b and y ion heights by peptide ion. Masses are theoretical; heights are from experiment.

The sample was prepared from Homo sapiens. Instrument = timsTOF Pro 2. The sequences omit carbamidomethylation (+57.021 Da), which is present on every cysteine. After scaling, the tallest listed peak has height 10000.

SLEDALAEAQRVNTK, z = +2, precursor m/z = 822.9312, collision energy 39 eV
330.166=4153 (b3+)
362.203=6768 (y3+)
445.193=9385 (b4+)
516.230=7231 (b5+)
617.373=5845 (y5+)
700.351=10000 (b7+)
745.432=8154 (y6+)
816.469=7690 (y7+)
829.394=1846 (b8+)
945.511=7231 (y8+)
1016.548=4460 (y9+)
1315.696=7075 (y12+)
1444.739=5845 (y13+)

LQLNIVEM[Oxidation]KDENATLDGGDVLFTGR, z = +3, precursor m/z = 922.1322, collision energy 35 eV
232.140=4490 (y2+)
242.150=1600 (b2+)
333.188=2400 (y3+)
355.234=1466 (b3+)
469.277=3733 (b4+)
480.257=2489 (y4+)
582.361=2311 (b5+)
593.341=1333 (y5+)
625.822=3867 (y12++)
661.341=3157 (y13++)
665.340=3823 (b11++)
681.429=2932 (b6+)
692.409=2045 (y6+)
718.362=3467 (y14++)
722.361=3467 (b12++)
757.880=4934 (b13++)
782.884=2888 (y15++)
807.436=2400 (y7+)
808.403=533 (b14++)
810.472=2311 (b7+)
864.457=3379 (y8+)
864.945=3645 (b15++)
921.479=3733 (y9+)
922.459=10000 (b16++)
950.970=933 (b17++)
977.962=2045 (y18++)
1036.506=3110 (y10+)
1036.994=2178 (b19++)
1042.484=2622 (y19++)
1085.602=1866 (b9+)
1086.528=2045 (b20++)
1092.018=1823 (y20++)
1143.070=1022 (b21++)
1148.560=2534 (y21++)
1149.590=2267 (y11+)
1205.581=2444 (y22++)
1216.604=2666 (b22++)
1250.638=3022 (y12+)
1262.123=2622 (y23++)
1267.128=2222 (b23++)
1295.639=3955 (b24++)
1329.672=1333 (b11+)
1443.715=1956 (b12+)

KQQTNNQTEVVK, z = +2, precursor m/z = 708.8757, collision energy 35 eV
257.161=5200 (b2+)
345.250=5898 (y3+)
385.219=5000 (b3+)
474.292=4700 (y4+)
486.267=3201 (b4+)
600.310=6299 (b5+)
703.398=4500 (y6+)
714.353=4099 (b6+)
817.441=2600 (y7+)
931.484=2400 (y8+)
943.459=2800 (b8+)
1032.532=10000 (y9+)
1072.502=5298 (b9+)
1160.591=6001 (y10+)
1171.570=3999 (b10+)
1270.639=2500 (b11+)
1288.649=3799 (y11+)

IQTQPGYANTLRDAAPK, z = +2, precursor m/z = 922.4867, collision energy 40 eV
242.150=7808 (b2+)
343.198=5068 (b3+)
471.256=10000 (b4+)
501.267=5068 (y5+)
657.368=1644 (y6+)
859.431=9043 (b8+)
985.543=7671 (y9+)
1373.717=1370 (y13+)
1600.808=5479 (b15+)
1602.823=2739 (y15+)

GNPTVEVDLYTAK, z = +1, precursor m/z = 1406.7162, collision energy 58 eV
319.198=4583 (y3+)
370.172=5000 (b4+)
469.241=2500 (b5+)
482.261=7710 (y4+)
595.345=10000 (y5+)
598.283=7603 (b6+)
697.352=3542 (b7+)
710.372=8438 (y6+)
809.440=3542 (y7+)
812.378=4062 (b8+)
925.463=5000 (b9+)
938.483=6250 (y8+)
1037.551=2812 (y9+)
1088.526=5625 (b10+)
1189.573=4792 (b11+)
1235.652=3020 (y11+)
1260.611=3958 (b12+)

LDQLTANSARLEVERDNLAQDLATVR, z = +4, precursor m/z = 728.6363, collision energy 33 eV
229.118=2086 (b2+)
357.177=10000 (b3+)
375.235=2639 (y3+)
401.725=2883 (y7++)
437.243=2639 (y8++)
446.272=4602 (y4+)
470.261=5337 (b4+)
559.356=5029 (y5+)
571.309=2883 (b5+)
674.383=2208 (y6+)
686.371=3435 (y12++)
800.426=3313 (y14++)
802.442=3252 (y7+)
864.947=4050 (y15++)
873.479=1533 (y8+)
921.489=5459 (y16++)
1020.029=3005 (b18++)
1055.548=3005 (b19++)
1070.559=2700 (b10+)

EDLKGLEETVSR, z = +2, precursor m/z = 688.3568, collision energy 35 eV
262.151=6484 (y2+)
358.161=5493 (b3+)
591.310=4065 (y5+)
656.361=9668 (b6+)
720.352=8789 (y6+)
785.404=6152 (b7+)
833.436=2856 (y7+)
890.458=10000 (y8+)
914.447=3955 (b8+)
1018.553=2417 (y9+)

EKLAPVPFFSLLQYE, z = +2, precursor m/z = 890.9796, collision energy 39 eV
311.124=7583 (y2+)
371.229=10000 (b3+)
439.182=4065 (y3+)
442.266=8350 (b4+)
552.266=5605 (y4+)
638.387=5605 (b6+)
735.440=1428 (b7+)
752.383=4834 (y6+)
882.508=7144 (b8+)
899.451=2637 (y7+)
1029.577=2527 (b9+)
1116.609=1318 (b10+)
1143.572=1208 (y9+)
1229.693=2747 (b11+)
1242.641=2856 (y10+)
1339.693=4175 (y11+)
1342.777=5825 (b12+)
1470.836=4834 (b13+)

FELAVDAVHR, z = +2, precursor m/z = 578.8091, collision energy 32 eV
277.118=5088 (b2+)
312.178=2698 (y2+)
390.202=1501 (b3+)
411.246=1450 (y3+)
461.239=1476 (b4+)
482.283=3027 (y4+)
560.308=1375 (b5+)
597.310=4478 (y5+)
675.335=1553 (b6+)
696.379=5166 (y6+)
746.372=1094 (b7+)
767.416=10000 (y7+)
880.500=9209 (y8+)
982.499=967 (b9+)
1009.543=916 (y9+)

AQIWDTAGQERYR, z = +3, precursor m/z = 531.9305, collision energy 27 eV
313.187=2281 (b3+)
338.182=2181 (y2+)
376.196=2517 (y5++)
404.707=1779 (y6++)
440.225=2886 (y7++)
490.749=5537 (y8++)
494.283=3289 (y3+)
499.266=1879 (b4+)
548.263=9062 (y9++)
614.293=1309 (b5+)
641.302=7148 (y10++)
697.844=10000 (y11++)
710.336=2651 (b12++)
751.385=1443 (y5+)
761.873=2181 (y12++)
808.406=369 (y6+)
843.400=1141 (b8+)
879.443=1544 (y7+)
980.491=336 (y8+)
1095.518=1241 (y9+)

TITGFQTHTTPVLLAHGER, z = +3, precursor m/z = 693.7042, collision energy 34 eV
215.139=1064 (b2+)
249.625=1077 (y4++)
285.143=999 (y5++)
304.162=854 (y2+)
316.187=854 (b3+)
341.685=710 (y6++)
361.183=854 (y3+)
373.208=499 (b4+)
398.227=999 (y7++)
447.761=933 (y8++)
494.248=684 (b9++)
496.288=1196 (y9++)
498.242=1630 (y4+)
520.277=1235 (b5+)
544.772=1748 (b10++)
546.812=1183 (y10++)
569.279=3154 (y5+)
597.336=315 (y11++)
642.833=1313 (b12++)
648.335=368 (b6+)
665.865=972 (y12++)
682.363=3245 (y6+)
699.375=986 (b13++)
716.389=880 (y13++)
749.383=959 (b7+)
780.418=1327 (y14++)
795.447=2261 (y7+)
853.952=1235 (y15++)
859.965=972 (b16++)
882.463=2300 (y16++)
886.442=552 (b8+)
888.476=815 (b17++)
894.516=1498 (y8+)
932.987=10000 (y17++)
952.997=867 (b18++)
987.489=145 (b9+)
989.529=1432 (y18++)
991.568=1892 (y9+)
1088.537=710 (b10+)
1092.616=605 (y10+)
1193.664=473 (y11+)
1284.658=276 (b12+)
1330.723=684 (y12+)
1397.742=131 (b13+)
1431.770=486 (y13+)

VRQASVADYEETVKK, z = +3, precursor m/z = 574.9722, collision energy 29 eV
228.140=3062 (b4++)
271.656=2079 (b5++)
275.208=1630 (y2+)
321.190=2444 (b6++)
356.709=1602 (b7++)
367.208=731 (y6++)
374.276=1124 (y3+)
384.235=1882 (b3+)
414.222=5142 (b8++)
448.740=2135 (y7++)
455.272=3230 (b4+)
475.324=2247 (y4+)
495.754=2023 (b9++)
506.253=2219 (y8++)
541.772=3989 (y9++)
542.305=5479 (b5+)
560.275=3372 (b10++)
591.306=1742 (y10++)
604.366=3484 (y5+)
641.373=10000 (b6+)
712.410=2416 (b7+)
724.854=1265 (b13++)
733.409=4521 (y6+)
734.370=2303 (y13++)
827.437=4438 (b8+)
896.472=2979 (y7+)
990.500=1882 (b9+)
1011.499=3877 (y8+)
1082.536=1236 (y9+)
1119.543=674 (b10+)
1181.605=562 (y10+)
1349.633=759 (b12+)